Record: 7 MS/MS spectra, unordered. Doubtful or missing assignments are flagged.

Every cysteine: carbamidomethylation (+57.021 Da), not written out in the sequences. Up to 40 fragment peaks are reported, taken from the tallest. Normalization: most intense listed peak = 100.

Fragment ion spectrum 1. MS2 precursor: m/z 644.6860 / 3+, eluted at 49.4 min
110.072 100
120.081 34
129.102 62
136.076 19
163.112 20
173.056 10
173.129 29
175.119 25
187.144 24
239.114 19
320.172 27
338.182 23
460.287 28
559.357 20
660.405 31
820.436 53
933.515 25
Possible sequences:
1) SLHTLFGDKLCTVATLR 90%
PTMs: only the fixed ones
Bond coverage: 7 of 16
Fragment ions:
110.072 imm. H
820.436 y7+
120.081 imm. F
660.405 y6+
173.129 a2+
460.287 y4+
320.172 b3-H2O+
933.515 y8+
175.119 y1+
338.182 b3+
559.357 y5+
239.114 internal HT
173.056 internal GD

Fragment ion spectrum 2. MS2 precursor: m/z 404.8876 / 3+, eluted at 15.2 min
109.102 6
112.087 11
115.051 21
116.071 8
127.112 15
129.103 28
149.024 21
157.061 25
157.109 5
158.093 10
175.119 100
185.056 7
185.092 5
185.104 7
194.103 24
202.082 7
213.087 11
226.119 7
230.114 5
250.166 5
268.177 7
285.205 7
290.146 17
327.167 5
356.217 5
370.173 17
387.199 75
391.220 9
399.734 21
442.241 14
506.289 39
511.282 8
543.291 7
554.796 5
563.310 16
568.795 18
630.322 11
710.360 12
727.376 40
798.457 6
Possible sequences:
1) SNKRPSGVPDR 99%
PTMs: none
Bond coverage: 8 of 10
Organism: Equus caballus
Fragment ions:
175.119 y1+
387.199 y3+
506.289 y9++
194.103 y3++
290.146 y2+
370.173 y3-NH3+
563.310 y10++
442.241 y8++
710.360 b7-NH3+
213.087 internal PD
112.087 imm. R-NH3
630.322 y6+
158.093 y1-NH3+
202.082 b2+
185.056 b2-NH3+
543.291 y5+
285.205 internal KR
554.796 y10-NH3++
185.092 internal PS
157.109 y1-H2O+

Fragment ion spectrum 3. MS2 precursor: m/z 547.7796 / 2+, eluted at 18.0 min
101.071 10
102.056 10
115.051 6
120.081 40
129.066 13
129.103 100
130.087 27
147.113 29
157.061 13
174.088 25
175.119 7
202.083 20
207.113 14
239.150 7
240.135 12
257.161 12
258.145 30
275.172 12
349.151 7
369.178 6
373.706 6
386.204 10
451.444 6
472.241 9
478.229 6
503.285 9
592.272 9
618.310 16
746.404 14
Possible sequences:
1) NSFKDVEQK 99%
PTMs: none
Bond coverage: 6 of 8
Organism: Equus caballus
Fragment ions:
129.103 y1-H2O+
120.081 imm. F
258.145 y2-NH3+
147.113 y1+
130.087 y1-NH3+
174.088 a2+
202.083 b2+
618.310 y5+
746.404 y6+
275.172 y2+
257.161 y2-H2O+
386.204 y3-H2O+
102.056 imm. E
101.071 imm. Q
503.285 y4+
592.272 b5+
472.241 internal KDVE
349.151 b3+
373.706 y6++
478.229 internal SFKD

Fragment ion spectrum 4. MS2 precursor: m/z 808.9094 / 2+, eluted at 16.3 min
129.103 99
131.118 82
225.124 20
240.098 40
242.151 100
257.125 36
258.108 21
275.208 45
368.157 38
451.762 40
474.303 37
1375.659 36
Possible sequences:
1) LQEQQQQMEAQKK 90%
PTMs: none
Bond coverage: 3 of 12
Fragment ions:
242.151 b2+
129.103 y1-H2O+
275.208 y2+
240.098 internal QE-H2O
474.303 y4+
257.125 internal QQ
1375.659 y11+
258.108 internal QE
225.124 b2-NH3+

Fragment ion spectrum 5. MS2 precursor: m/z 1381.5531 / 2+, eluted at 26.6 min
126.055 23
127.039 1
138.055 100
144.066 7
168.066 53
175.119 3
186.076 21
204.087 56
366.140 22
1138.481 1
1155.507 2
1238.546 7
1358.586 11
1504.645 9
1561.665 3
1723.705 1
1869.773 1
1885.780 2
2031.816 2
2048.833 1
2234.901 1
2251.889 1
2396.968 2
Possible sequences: unidentified

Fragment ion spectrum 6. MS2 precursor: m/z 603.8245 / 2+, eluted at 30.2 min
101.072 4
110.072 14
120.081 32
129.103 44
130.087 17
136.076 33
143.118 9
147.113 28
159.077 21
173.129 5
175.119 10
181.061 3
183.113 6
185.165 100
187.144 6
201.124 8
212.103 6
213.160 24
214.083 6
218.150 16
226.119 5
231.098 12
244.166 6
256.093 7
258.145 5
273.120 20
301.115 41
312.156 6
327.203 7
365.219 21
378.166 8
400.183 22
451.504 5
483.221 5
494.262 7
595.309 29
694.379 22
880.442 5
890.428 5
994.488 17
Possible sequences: no reliable match

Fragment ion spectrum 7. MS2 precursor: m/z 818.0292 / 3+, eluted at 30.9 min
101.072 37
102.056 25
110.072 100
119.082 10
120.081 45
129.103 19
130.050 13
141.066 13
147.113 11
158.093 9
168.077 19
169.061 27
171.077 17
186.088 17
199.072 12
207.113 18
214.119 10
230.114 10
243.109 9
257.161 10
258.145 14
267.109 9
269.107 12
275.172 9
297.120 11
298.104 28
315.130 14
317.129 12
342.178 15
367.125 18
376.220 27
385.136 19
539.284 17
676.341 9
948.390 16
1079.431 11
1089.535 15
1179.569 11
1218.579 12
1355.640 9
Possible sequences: none found

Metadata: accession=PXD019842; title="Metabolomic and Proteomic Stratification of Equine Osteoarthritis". Derived from Equus caballus. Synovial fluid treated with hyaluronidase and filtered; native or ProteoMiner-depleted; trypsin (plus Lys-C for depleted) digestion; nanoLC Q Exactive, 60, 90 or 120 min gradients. The peptides result from digestion with trypsin. Spectra from Q Exactive.